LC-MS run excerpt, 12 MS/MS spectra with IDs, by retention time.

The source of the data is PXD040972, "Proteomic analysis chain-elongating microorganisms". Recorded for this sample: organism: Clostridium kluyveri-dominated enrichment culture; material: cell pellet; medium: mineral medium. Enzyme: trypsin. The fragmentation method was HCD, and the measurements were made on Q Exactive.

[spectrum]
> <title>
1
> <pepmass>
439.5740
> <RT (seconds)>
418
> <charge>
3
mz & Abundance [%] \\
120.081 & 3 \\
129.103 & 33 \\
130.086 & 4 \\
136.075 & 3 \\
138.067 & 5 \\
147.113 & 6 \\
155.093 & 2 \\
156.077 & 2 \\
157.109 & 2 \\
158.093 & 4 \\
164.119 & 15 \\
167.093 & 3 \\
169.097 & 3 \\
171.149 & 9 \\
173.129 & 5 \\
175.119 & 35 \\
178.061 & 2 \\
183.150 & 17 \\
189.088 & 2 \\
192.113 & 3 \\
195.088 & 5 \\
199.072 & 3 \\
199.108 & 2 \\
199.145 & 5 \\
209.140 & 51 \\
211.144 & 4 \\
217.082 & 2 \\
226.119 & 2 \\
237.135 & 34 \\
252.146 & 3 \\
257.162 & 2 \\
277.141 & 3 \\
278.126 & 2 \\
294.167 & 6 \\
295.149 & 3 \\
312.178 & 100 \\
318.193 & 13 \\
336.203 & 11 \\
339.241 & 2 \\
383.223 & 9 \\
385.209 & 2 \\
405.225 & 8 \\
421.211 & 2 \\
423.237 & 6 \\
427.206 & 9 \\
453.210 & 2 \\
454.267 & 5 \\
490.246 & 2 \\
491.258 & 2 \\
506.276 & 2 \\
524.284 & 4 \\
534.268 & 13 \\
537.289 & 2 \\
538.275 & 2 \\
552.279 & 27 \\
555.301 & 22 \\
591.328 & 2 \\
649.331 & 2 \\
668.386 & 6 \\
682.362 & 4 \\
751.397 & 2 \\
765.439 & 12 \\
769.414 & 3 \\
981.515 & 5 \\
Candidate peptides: {"HVVSEPIKDHR": "99%"}
Matched intensity: 78%
Ion assignments:
ion	m/z
y2	312.178
a2	209.140
y1	175.119
b2	237.135
b5	552.279
y4	555.301
int. PI-CO	183.150
b5-H2O	534.268
b3-H2O	318.193
y6	765.439
b3	336.203
y6++	383.223
y3	427.206
int. VV-CO	171.149
b4-H2O	405.225
y2-H2O	294.167
b4	423.237
y5	668.386
int. PIKD	454.267
y8	981.515
int. VV	199.145
y1-NH3	158.093
int. PI	211.144
a5	524.284
y2-NH3	295.149
int. SE-H2O	199.072
y1-H2O	157.109
b6	649.331
y4-H2O	537.289
int. SE	217.082
y4-NH3	538.275
y8++	491.258
int. PIKDH	591.328
int. SE-CO	189.088
int. PIK	339.241

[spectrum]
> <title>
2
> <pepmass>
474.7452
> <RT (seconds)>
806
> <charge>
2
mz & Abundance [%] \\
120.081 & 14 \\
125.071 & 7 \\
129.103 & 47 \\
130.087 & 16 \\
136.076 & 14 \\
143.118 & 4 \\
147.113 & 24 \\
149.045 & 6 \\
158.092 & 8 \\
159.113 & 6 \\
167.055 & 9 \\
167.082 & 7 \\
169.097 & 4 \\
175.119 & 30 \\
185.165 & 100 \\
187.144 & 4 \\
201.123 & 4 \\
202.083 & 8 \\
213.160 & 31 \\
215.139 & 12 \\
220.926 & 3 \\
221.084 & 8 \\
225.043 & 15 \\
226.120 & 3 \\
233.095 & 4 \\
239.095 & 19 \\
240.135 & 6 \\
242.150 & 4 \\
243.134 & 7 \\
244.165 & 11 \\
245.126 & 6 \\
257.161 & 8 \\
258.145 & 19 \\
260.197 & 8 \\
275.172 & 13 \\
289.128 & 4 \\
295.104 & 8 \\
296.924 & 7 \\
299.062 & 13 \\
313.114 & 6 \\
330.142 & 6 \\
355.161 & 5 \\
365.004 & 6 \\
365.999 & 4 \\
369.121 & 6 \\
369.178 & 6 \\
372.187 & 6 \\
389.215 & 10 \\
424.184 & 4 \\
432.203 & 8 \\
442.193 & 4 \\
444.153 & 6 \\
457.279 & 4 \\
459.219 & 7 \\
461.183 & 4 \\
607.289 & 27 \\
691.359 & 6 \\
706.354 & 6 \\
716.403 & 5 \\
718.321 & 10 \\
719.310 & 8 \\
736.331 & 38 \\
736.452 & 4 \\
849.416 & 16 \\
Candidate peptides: {"VLEMSNQK": "99%"}
Matched intensity: 57%
Ion assignments:
ion	m/z
a2	185.165
y1-H2O	129.103
y6	736.331
b2	213.160
y5	607.289
y1	147.113
y2-NH3	258.145
y7	849.416
y1-NH3	130.087
y2	275.172
int. LE-CO	215.139
y3	389.215
y6-H2O	718.321
int. SN	202.083
y2-H2O	257.161
y6-NH3	719.310
y4-NH3	459.219
int. LE	243.134
y3-NH3	372.187
int. SNQ	330.142
int. MSNQ	461.183

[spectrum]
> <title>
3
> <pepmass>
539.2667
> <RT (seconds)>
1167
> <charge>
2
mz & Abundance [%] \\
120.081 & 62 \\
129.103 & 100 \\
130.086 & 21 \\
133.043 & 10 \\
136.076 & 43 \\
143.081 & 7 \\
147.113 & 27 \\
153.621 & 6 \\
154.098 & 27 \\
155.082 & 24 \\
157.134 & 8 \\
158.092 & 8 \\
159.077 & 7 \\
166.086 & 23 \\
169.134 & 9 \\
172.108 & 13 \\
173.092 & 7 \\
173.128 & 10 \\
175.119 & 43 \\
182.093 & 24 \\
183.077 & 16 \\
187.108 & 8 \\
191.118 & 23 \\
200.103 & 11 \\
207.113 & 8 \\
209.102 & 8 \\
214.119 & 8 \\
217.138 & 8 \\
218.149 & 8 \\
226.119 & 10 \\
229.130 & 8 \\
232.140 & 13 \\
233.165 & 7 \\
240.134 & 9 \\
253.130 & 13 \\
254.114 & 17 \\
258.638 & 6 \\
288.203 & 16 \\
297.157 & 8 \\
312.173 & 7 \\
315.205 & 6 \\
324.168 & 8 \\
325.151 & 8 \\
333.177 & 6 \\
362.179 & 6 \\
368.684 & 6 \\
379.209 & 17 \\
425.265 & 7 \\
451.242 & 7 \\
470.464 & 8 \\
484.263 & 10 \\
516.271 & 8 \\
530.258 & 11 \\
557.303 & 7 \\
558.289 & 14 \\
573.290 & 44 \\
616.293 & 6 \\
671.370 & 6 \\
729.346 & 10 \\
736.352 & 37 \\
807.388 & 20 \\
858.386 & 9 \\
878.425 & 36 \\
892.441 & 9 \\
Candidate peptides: {"QAAAYGHFGR": "99%"}
Matched intensity: 48%
Ion assignments:
ion	m/z
imm(F)	120.081
y5	573.290
y1	175.119
imm(Y)	136.076
y6	736.352
y8	878.425
b2-H2O	182.093
y7	807.388
b3-NH3	254.114
y3	379.209
b2-NH3	183.077
y2	232.140
a2	172.108
b3-H2O	253.130
b2	200.103
prec-H2O++	530.258
y4	516.271
int. AAA	214.119
y1-NH3	158.092
b4-H2O	324.168
b4-NH3	325.151
int. AA	143.081
y6++	368.684
y3-NH3	362.179

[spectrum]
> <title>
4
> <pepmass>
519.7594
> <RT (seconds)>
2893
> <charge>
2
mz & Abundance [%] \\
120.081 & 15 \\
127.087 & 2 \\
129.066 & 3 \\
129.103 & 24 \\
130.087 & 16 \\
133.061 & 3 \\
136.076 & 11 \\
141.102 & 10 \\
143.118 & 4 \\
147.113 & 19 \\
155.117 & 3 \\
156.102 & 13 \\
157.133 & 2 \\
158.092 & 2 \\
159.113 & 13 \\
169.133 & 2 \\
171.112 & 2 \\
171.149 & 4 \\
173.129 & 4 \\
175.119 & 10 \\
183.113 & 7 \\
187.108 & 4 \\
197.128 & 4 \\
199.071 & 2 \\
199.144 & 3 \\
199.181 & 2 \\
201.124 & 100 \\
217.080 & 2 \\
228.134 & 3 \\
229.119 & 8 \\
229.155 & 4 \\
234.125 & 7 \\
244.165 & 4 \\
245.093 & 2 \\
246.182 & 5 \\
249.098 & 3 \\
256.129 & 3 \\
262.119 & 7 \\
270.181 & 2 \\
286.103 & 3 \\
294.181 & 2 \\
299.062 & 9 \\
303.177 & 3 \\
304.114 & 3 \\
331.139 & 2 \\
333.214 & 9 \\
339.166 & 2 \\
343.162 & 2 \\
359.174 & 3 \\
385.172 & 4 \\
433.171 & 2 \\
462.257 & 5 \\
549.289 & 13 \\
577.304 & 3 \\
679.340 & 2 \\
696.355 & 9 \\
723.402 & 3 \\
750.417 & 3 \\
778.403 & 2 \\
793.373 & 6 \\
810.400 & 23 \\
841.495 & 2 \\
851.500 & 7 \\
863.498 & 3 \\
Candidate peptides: {"DINFSESVK": "99%"}
Matched intensity: 66%
Ion assignments:
ion	m/z
a2	201.124
y1-H2O	129.103
y7	810.400
y1	147.113
y1-NH3	130.087
imm(F)	120.081
y5	549.289
int. SV-CO	159.113
y6	696.355
y3	333.214
b2	229.119
int. NF	262.119
int. NF-CO	234.125
y7-NH3	793.373
y2	246.182
y4	462.257
int. SV	187.108
y2-NH3	229.155
int. SES	304.114
int. SES-H2O	286.103
int. IN	228.134
int. SE	217.080
b3	343.162
int. SE-H2O	199.071

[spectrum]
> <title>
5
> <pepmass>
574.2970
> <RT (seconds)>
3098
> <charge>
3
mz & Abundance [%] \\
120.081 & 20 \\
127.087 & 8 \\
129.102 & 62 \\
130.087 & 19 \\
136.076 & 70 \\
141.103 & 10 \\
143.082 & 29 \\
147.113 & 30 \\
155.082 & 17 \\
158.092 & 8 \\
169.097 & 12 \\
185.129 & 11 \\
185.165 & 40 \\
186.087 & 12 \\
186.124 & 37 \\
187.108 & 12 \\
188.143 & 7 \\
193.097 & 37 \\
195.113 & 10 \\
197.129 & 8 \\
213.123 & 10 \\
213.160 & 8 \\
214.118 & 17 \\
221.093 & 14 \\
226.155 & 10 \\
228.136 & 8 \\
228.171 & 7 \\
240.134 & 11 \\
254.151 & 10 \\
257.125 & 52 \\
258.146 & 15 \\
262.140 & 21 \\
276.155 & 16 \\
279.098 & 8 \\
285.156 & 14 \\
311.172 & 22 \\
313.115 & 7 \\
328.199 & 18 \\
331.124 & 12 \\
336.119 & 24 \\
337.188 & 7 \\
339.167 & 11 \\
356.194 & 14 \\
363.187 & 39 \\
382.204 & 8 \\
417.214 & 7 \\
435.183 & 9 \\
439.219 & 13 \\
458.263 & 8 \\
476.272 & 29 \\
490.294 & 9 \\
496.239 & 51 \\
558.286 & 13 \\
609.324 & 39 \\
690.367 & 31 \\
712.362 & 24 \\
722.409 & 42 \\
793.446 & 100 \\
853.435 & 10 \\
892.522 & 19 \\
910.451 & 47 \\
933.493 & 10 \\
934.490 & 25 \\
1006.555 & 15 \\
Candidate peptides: {"VKNSEPGVGYDVLTDK": "99%"}
Matched intensity: 37%
Ion assignments:
ion	m/z
imm(Y)	136.076
y1-H2O	129.102
y8	910.451
y3	363.187
y6	690.367
y1	147.113
y4	476.272
int. GYD	336.119
b7	712.362
int. PGVG	311.172
y2	262.140
y1-NH3	130.087
int. GVG	214.118
b5	558.286
int. NSE	331.124
int. PGV	254.151
y7	853.435
y4-H2O	458.263
int. NSE-H2O	313.115
b2	228.171
Looks chimeric with: AANVALIGYEK (2+), giving b2 143.082, b3 257.125, y2 276.155, b4 356.194, y3 439.219, y4 496.239, y5 609.324, y6 722.409, y7 793.446, y9 1006.555

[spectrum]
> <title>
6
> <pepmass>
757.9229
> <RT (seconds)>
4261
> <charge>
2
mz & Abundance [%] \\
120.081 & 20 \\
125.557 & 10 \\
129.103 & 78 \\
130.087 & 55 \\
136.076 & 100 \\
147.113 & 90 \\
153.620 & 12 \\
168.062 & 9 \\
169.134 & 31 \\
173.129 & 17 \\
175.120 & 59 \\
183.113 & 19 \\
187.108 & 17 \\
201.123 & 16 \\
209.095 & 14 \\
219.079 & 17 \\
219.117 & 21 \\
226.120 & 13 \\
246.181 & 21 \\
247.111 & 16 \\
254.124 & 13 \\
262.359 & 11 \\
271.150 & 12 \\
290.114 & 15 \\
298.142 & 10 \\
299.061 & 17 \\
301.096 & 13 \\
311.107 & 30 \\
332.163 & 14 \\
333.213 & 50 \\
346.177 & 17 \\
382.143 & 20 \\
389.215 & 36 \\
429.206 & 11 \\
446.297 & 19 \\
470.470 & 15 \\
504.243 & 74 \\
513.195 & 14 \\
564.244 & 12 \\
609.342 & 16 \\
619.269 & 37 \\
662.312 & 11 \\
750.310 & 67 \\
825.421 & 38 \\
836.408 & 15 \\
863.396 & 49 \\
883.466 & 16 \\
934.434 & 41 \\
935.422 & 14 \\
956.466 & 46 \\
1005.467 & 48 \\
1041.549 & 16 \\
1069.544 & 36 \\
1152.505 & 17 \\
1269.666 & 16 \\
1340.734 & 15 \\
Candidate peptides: {"NRQPLSEMLISVK": "99%"}
Matched intensity: 33%
Ion assignments:
ion	m/z
y1	147.113
y1-H2O	129.103
y1-NH3	130.087
y3	333.213
b8	956.466
b7	825.421
b9	1069.544
y2	246.181
y4	446.297
a9	1041.549
b5	609.342
b11	1269.666
b2-NH3	254.124
b2	271.150

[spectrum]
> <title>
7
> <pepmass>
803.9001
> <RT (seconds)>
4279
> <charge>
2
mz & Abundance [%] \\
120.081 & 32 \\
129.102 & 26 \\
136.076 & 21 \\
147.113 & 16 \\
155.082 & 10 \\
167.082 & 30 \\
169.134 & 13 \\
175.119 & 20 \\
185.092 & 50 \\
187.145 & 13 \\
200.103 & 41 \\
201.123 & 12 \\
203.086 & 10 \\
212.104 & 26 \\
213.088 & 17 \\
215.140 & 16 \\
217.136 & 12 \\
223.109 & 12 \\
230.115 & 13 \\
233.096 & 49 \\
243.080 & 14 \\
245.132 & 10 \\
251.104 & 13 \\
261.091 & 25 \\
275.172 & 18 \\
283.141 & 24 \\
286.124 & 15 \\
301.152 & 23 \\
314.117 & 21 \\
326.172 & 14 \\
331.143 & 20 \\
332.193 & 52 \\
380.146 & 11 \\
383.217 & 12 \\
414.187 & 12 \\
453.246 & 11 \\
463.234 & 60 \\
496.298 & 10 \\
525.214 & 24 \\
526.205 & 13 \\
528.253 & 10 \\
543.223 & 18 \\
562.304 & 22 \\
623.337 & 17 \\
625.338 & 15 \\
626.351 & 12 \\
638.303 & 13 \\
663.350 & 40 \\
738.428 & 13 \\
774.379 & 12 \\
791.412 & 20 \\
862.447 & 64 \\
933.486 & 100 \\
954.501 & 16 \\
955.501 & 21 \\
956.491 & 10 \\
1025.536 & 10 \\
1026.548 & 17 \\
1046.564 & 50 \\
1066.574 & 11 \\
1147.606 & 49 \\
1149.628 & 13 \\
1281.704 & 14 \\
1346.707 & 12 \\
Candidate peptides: {"EMAQTLAAQTVMGGAK": "99%"}
Matched intensity: 61%
Ion assignments:
ion	m/z
y10	933.486
y9	862.447
y5	463.234
y4	332.193
y11	1046.564
y12	1147.606
a2	233.096
int. AQ	200.103
y7	663.350
int. QT-H2O	212.104
y1-H2O	129.102
b2	261.091
int. AQT-H2O	283.141
int. AQT	301.152
y6	562.304
b3-H2O	314.117
y8	791.412
int. MAQ	331.143
y3	275.172
b5-H2O	543.223
int. TL	215.140
y1	147.113
b2-H2O	243.080
int. QT	230.115
int. TL-CO	187.145
y14	1346.707
y8-NH3	774.379
y2-NH3	201.123
int. MA	203.086

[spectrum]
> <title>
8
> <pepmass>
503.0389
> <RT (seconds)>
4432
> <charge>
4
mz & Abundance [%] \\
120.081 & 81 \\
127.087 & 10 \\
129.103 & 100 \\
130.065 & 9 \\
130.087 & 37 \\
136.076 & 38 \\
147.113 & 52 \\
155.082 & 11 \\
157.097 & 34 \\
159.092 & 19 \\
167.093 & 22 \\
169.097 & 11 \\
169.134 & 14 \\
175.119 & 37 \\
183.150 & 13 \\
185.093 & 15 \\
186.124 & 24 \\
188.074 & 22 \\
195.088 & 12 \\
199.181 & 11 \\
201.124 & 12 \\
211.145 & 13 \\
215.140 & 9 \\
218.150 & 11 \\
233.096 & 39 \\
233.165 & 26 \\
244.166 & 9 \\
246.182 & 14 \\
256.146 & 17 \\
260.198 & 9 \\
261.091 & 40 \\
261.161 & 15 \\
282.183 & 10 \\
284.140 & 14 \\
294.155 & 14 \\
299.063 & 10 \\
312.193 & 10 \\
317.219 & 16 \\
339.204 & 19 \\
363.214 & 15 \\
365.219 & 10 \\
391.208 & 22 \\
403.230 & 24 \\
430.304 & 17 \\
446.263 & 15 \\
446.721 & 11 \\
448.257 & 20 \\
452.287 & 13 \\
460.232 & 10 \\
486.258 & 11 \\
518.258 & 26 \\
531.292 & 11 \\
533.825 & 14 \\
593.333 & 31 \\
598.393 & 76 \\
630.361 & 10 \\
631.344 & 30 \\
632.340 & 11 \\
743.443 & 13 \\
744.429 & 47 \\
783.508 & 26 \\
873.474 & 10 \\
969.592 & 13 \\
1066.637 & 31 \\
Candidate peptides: {"SPVGHPGPLTPWGKPALGLK": "90%"}
Matched intensity: 40%
Ion assignments:
ion	m/z
y1-H2O	129.103
y6	598.393
y1	147.113
y1-NH3	130.087
a2	157.097
y10	1066.637
y8	783.508
int. PVGH	391.208
int. PALG	339.204
imm(W)	159.092
y4	430.304
y3	317.219
b2	185.093
int. VGH	294.155
y10++	533.825
int. PALGL	452.287
y9	969.592
int. PGPL	365.219
int. PLT	312.193
b5-H2O	460.232
int. PAL	282.183
y2	260.198

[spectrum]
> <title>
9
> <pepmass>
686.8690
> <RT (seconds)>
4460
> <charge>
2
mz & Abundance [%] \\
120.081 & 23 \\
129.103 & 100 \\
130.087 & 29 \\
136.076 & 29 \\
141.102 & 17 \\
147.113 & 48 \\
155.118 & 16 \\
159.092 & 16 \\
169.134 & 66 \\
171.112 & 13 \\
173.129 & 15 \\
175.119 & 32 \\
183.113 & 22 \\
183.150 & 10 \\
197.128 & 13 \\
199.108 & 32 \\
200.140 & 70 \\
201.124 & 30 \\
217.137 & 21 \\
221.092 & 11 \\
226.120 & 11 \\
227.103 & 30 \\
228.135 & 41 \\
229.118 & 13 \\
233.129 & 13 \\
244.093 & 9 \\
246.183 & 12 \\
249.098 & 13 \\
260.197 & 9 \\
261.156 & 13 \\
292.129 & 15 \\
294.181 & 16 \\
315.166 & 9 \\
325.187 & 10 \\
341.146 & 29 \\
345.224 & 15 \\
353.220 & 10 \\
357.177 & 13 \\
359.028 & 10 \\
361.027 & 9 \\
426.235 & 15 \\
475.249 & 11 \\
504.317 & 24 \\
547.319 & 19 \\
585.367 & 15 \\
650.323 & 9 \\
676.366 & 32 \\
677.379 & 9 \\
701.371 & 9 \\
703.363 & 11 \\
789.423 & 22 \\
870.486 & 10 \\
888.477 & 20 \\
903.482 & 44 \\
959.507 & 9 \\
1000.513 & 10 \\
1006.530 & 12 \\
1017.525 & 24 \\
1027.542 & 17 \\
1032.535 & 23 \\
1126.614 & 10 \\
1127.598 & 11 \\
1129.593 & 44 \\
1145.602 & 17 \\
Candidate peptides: {"INSEIIDIDVNK": "99%"}
Matched intensity: 27%
Ion assignments:
ion	m/z
y1-H2O	129.103
a2	200.140
y1	147.113
b2	228.135
y1-NH3	130.087
y10	1145.602
y2	261.156
y4	475.249
y10-H2O	1127.598
y6	703.363
b3	315.166

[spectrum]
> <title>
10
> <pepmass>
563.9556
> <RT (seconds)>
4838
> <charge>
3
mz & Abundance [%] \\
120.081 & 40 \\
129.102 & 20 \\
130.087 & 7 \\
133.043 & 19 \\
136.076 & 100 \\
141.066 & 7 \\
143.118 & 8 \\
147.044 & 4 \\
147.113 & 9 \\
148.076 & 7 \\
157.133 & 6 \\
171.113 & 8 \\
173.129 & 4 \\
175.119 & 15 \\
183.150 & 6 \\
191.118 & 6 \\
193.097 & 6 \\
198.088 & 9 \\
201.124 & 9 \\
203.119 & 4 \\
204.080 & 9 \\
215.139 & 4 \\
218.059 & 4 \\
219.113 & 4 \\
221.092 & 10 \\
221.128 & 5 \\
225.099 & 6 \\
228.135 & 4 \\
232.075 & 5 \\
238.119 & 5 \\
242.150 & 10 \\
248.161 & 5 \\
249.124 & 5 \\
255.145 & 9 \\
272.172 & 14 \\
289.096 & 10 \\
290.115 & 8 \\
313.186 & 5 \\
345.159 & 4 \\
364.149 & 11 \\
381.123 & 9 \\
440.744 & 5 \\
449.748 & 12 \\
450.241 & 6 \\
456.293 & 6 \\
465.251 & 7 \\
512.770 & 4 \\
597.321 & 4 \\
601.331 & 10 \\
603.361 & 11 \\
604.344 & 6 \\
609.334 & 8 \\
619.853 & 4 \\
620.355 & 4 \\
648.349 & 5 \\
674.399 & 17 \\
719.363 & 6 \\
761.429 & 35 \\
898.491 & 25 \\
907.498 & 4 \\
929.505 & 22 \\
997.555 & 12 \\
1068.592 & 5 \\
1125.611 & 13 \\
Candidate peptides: {"YGC(cam)ALGAVHSAFAIPR": "99%"}
Matched intensity: 68%
Ion assignments:
ion	m/z
imm(Y)	136.076
imm(F)	120.081
y7	761.429
y8	898.491
imm(C(cam))	133.043
y6	674.399
y1	175.119
y2	272.172
y11	1125.611
y8++	449.748
y9	997.555
y5	603.361
int. ALG	242.150
b2	221.092
int. GC(cam)A	289.096
y2-NH3	255.145
int. C(cam)A-CO	204.080
b3	381.123
int. LG-CO	143.118
int. LG	171.113
int. AF-CO	191.118
y4	456.293
a2	193.097
int. HS	225.099
int. C(cam)A	232.075
int. ALGA	313.186
y10	1068.592
y8-H2O++	440.744
y12++ isotope	620.355
y12++	619.853
int. GC(cam)	218.059
int. AF	219.113
int. C(cam)AL	345.159
int. GAV	228.135

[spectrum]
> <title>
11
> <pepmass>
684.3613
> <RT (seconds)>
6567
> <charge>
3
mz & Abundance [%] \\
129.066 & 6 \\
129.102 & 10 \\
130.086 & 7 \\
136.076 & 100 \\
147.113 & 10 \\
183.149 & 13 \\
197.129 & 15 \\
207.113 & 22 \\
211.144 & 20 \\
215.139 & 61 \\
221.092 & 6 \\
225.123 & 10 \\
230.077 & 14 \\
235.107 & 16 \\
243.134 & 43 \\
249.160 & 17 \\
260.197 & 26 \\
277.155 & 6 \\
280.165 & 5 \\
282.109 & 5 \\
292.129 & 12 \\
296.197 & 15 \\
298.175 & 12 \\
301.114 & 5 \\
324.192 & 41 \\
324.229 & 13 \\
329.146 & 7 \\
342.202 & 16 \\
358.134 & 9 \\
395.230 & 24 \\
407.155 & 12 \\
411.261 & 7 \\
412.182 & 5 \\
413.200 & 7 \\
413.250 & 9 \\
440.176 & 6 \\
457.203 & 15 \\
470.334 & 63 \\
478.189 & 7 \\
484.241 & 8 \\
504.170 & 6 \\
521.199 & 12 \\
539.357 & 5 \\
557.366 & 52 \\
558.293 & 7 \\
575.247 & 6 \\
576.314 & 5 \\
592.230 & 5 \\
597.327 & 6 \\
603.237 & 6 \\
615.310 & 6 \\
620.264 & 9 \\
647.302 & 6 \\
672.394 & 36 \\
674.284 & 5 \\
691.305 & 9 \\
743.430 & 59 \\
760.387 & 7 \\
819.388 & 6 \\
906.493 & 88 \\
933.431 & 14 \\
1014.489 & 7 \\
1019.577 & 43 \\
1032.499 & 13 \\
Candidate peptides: {"ELVAYGADNVLYADSPLLK": "99%"}
Matched intensity: 85%
Ion assignments:
ion	m/z
imm(Y)	136.076
y8	906.493
y4	470.334
a2	215.139
y7	743.430
y5	557.366
b2	243.134
y9	1019.577
b3-H2O	324.192
y6	672.394
y2	260.197
b4-H2O	395.230
int. AY-CO	207.113
int. PL	211.144
int. LY-CO	249.160
b3	342.202
int. AY	235.107
b9	933.431
int. DN	230.077
int. PL-CO	183.149
int. PLL	324.229
b10	1032.499
int. SPL	298.175
int. AYG	292.129
int. YGAD	407.155
b2-H2O	225.123
y1	147.113
y1-H2O	129.102
int. GADN	358.134
int. SPLL	411.261
int. DNV	329.146
b5-H2O	558.293
int. DSPL	413.200
b10-H2O	1014.489
y1-NH3	130.086
int. YG	221.092
b6-H2O	615.310
int. GA	129.066
int. LY	277.155
b8	819.388
int. ADN	301.114
y5-H2O	539.357
int. SPL-H2O	280.165

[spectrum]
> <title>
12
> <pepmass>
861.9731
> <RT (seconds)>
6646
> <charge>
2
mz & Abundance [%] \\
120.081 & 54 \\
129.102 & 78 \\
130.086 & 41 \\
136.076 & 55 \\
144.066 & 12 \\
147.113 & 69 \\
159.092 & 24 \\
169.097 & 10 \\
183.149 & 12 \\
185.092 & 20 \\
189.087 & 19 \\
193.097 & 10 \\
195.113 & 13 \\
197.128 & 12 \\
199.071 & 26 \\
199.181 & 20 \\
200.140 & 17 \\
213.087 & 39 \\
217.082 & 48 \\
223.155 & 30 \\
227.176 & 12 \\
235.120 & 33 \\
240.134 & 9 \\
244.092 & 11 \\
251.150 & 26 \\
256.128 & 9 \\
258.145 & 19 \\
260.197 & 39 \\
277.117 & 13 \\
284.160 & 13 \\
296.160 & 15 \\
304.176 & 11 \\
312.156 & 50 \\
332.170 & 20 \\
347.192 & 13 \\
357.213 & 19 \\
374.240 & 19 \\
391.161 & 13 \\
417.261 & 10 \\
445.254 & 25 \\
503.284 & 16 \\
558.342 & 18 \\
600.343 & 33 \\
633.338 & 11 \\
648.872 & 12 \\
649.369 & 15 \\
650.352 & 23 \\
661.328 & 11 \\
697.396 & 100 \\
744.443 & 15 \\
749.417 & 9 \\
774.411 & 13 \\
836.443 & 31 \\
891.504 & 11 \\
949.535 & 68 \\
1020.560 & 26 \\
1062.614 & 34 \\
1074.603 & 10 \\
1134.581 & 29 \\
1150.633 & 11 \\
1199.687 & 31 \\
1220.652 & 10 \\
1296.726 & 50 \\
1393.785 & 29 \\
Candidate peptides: {"DTLPPHILSVFENLK": "99%"}
Matched intensity: 74%
Ion assignments:
ion	m/z
y12++	697.396
y1-H2O	129.102
y1	147.113
y8	949.535
imm(F)	120.081
b3-H2O	312.156
y11	1296.726
b2	217.082
y1-NH3	130.086
y2	260.197
y9	1062.614
int. PH	235.120
y10++	600.343
y10	1199.687
y7	836.443
int. HI-CO	223.155
y12	1393.785
b2-H2O	199.071
int. HI	251.150
int. LPPH	445.254
y5	650.352
int. IL-CO	199.181
int. PPH	332.170
y3	374.240
a2	189.087
y3-NH3	357.213
int. PPHIL	558.342
y4	503.284
y11++ isotope	649.369
int. PP	195.113
b7	774.411
int. FEN	391.161
int. FE	277.117
int. IL	227.176
y11++	648.872
a6	633.338
int. EN	244.092
b6	661.328
b11	1220.652
y6	749.417